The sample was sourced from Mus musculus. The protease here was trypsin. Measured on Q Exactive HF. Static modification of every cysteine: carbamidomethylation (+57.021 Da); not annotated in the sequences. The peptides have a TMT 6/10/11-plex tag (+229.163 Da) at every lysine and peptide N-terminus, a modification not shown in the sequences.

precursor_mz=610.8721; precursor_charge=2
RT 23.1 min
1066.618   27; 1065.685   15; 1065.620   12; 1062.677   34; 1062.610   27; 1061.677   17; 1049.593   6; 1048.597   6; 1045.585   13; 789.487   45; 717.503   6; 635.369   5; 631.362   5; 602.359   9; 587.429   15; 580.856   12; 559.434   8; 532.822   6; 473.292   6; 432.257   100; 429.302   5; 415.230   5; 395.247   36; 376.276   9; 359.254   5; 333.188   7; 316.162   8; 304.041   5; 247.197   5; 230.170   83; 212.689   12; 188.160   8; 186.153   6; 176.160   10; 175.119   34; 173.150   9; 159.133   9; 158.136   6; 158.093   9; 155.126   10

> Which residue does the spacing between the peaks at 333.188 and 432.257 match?
Observed difference: 99.069. Matching residue: valine (V). Residue mass: 99.068.

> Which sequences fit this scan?
KSDVGTR
Confidence in the match: 99%

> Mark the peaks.
432.257: y4
230.170: tag ion
789.487: b3
175.119: y1
587.429: b1
158.093: y1-NH3
602.359: prec-NH3²⁺
559.434: a1
316.162: y3-NH3
333.188: y3
473.292: b5²⁺
415.230: y4-NH3

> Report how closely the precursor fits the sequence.
Calculation gives m/z 610.8718, hence an error of +0.5 ppm.

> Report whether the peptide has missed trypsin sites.
1, C-terminal to K1.